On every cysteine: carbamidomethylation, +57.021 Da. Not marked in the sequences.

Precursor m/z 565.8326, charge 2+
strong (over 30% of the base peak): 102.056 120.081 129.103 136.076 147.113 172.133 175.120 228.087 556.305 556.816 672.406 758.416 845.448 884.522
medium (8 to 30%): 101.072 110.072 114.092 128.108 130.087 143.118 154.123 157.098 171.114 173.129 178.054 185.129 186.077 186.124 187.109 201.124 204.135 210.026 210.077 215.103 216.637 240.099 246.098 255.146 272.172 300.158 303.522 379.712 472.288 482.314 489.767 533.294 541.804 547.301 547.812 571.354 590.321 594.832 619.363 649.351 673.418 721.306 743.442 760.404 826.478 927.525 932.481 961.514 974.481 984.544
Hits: not identified
Measured neutral mass: 1129.651 Da

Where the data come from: Organism(s): Cohnella sp. The sample: strain: 56 VKM B-36720; genome: JAZDQE000000000; material: culture supernatant (secretome); extract: in-gel tryptic digest. Digestion: trypsin. Fragmentation: HCD; instrument: Q Exactive HF.